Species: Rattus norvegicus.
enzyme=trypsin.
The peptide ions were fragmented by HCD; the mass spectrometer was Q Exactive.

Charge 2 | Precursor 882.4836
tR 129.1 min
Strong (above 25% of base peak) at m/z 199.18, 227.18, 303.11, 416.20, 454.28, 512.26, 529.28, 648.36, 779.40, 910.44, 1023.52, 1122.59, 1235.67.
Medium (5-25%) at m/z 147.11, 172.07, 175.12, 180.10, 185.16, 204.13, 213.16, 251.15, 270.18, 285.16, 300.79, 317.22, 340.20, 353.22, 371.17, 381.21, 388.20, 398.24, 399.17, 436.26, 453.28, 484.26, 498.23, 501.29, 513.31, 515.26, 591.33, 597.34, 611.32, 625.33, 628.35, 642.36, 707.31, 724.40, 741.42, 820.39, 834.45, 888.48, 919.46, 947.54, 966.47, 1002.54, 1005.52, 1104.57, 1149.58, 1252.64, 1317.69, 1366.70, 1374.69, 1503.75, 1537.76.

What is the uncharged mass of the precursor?
Neutral mass = 2 × (m/z − 1.00728) = 1762.953 Da.

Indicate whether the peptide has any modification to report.
No, none.

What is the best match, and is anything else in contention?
{"LLGNMIVIMMGHHLGK": 0.90}

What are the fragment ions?
147.11	y(1)
172.07	internal GN
185.16	internal IV-CO
199.18	a(2)
204.13	y(2)
213.16	internal IV
227.18	b(2)
251.15	internal HL
285.16	internal LGN
303.11	internal GNM
317.22	y(3)
381.21	b(4)-NH3
398.24	b(4)
416.20	internal LGNM
454.28	y(4)
501.29	a(5)
529.28	b(5)
591.33	y(5)
625.33	b(6)-NH3
642.36	b(6)
648.36	y(6)
724.40	b(7)-NH3
779.40	y(7)
910.44	y(8)
1023.52	y(9)
1122.59	y(10)
1235.67	y(11)
1366.70	y(12)
1537.76	y(14)

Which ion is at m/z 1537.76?
m/z: 1537.76 | Ion: y(14) | Description: the last 14 residues (GNMIVIMMGHHLGK), charge 1+

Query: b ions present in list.
b2, b4, b5 and b6.

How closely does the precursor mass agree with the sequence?
Calculated m/z 882.4777 implies an error of +6.7 ppm.

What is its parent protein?
Globin a1 (Hbb-b1, Q62669), residues 106 to 121; the same sequence is also encoded elsewhere (other genes: 3).